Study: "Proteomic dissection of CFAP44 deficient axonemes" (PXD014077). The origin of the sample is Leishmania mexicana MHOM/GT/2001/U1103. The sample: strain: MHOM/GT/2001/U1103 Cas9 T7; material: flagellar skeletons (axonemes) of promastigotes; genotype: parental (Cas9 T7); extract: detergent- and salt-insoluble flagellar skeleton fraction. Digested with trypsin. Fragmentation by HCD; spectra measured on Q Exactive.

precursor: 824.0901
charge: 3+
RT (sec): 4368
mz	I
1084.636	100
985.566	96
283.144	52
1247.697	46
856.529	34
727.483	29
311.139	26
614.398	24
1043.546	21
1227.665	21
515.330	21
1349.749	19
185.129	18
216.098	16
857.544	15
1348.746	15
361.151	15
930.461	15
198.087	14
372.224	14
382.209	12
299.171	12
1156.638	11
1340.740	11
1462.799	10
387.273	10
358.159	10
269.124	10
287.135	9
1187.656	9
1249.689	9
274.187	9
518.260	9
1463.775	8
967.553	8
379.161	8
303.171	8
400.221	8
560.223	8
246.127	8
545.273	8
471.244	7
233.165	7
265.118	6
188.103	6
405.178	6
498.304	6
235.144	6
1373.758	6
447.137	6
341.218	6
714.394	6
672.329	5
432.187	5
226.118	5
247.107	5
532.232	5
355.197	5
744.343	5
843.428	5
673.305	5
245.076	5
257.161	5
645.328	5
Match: FYFLSDDELLAILSEARDPQK
Probability correct: 90%
Mods: none
Chemical formula: C113H172N26O36
Calculated mass: 2469.2428 Da
Precursor mass error: +2.3 ppm
Intensity explained: 20%
Bond coverage: 9 of 20
Source protein: Dynein heavy chain (LMXM_36_0950, E9ASL5)
Taxon: Leishmania mexicana
Order not fixed by the main ion series: F1-Y2, F3-L9, A16-D18, P19-K21
Identified fragments: y2-18 = 257.161, a2 = 283.144, b2 = 311.139, y3-17 = 355.197, y3 = 372.224, y6 = 714.394, y7 = 843.428, y8 = 930.461, y9 = 1043.546, y10 = 1156.638, y11 = 1227.665, y12 = 1340.740